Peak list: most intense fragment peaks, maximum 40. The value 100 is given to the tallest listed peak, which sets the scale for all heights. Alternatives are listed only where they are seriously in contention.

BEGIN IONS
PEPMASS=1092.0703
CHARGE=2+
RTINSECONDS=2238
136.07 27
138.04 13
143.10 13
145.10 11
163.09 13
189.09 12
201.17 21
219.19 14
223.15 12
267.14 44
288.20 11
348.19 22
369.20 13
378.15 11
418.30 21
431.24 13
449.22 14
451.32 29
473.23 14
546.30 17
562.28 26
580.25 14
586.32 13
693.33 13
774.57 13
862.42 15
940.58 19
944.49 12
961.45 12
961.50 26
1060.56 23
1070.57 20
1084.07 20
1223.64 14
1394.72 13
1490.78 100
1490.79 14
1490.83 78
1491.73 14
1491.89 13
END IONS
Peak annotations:
y2	288.20
y5	546.30
y8	862.42
y9	961.45
y10	1060.56
y14	1490.78
b3	348.19
b5	562.28
b6	693.33
First choice: IAYVDMPGIYVVNSDGSNLR
ID confidence: high
Alternatives: none in contention
Modifications: none; Elemental formula: C96H151N25O31S; Calculated mass: 2182.0729 Da; Cleavages seen: 8 of 19; Order taken from the database: I1-Y3, V4-D5, P7-Y10, N13-D15, G16-N18, L19-R20

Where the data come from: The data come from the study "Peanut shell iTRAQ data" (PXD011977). Sample source (organism): Arachis hypogaea. Experimental condition: run type: fraction series; material: shell; extract: high-pH reversed-phase peptide fraction; itraq channels: mixed treatment conditions. The protease used was trypsin. Run on TripleTOF 5600.